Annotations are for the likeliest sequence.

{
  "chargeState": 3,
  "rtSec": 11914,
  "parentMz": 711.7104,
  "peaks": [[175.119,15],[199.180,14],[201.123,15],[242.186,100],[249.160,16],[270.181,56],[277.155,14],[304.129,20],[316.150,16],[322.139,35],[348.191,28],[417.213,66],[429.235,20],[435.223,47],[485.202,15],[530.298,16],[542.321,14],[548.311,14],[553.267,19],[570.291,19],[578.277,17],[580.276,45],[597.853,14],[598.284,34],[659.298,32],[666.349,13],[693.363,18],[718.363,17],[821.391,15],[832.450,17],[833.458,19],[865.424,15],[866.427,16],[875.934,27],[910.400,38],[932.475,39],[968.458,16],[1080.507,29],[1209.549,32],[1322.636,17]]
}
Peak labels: 175.119 y1 +R; 659.298 y5; 910.400 y8 +GGH; 1080.507 y10 +GI; 1209.549 y11 +E; 1322.636 y12 +I; 718.363 y13++ +L; 875.934 y16++ +SEV; 932.475 y17++ +I; 270.181 b2 +(cam)-VL; 242.186 a2; 316.150 int(SEV); 429.235 int(ISEV)
First choice: (cam)-VLISEVLIEGIGGHPEEER - 50%; alternatively none of these - 50%
Measured neutral mass: 2132.109 Da

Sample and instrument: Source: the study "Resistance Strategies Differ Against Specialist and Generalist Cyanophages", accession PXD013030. Sample details: organism: Synechococcus; treatment: cyanophage infection. Proteins were subjected to digestion with trypsin. Tandem mass spectra were obtained on Q Exactive by means of HCD fragmentation.